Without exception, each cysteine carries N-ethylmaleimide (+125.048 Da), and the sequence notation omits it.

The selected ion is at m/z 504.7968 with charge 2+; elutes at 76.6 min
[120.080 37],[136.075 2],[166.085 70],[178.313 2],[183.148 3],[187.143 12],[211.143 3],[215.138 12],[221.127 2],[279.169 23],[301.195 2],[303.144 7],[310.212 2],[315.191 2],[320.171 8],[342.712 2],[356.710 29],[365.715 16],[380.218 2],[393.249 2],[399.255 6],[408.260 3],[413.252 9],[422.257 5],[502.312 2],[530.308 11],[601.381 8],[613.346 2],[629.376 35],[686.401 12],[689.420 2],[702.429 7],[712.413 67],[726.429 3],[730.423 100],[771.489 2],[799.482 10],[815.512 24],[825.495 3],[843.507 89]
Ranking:
#1 YRPIVTLF, very strong, 98%
Mods: none; Molecular formula: C50H77N11O11; Calculated monoisotopic mass: 1007.5804 Da; Precursor mass error: -1.3 ppm; Share of listed intensity explained: 93%; Precursor neutral mass: 1007.579 Da; Residues whose order the peaks leave open: Y1-R2, P3-I4
Peak identities: {"730.42": "b(6)", "843.51": "b(7)", "166.09": "y(1)", "712.41": "b(6)-H2O", "120.08": "immonium F", "629.38": "b(5)", "356.71": "b(6)-H2O^2", "815.51": "a(7)", "279.17": "y(2)", "365.72": "b(6)^2", "187.14": "int(TL-CO)", "215.14": "int(TL)", "530.31": "b(4)", "413.25": "b(7)-H2O^2", "601.38": "a(5)", "320.17": "b(2)", "702.43": "a(6)", "303.14": "b(2)-NH3", "422.26": "b(7)^2", "211.14": "int(PI)", "183.15": "int(PI-CO)", "825.50": "b(7)-H2O", "136.08": "immonium Y", "315.19": "b(5)^2", "310.21": "int(PIV)", "502.31": "a(4)", "380.22": "y(3)", "689.42": "y(6)"}

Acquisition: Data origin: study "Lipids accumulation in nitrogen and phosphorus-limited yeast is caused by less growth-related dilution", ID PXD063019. The study covers Yarrowia lipolytica and Rhodotorula toruloides. Conditions of this sample: strain: IFO0880; material: cells; method: label-free data-dependent acquisition, Orbitrap Fusion Lumos. The peptides come from proteins digested with trypsin. Acquired with HCD fragmentation.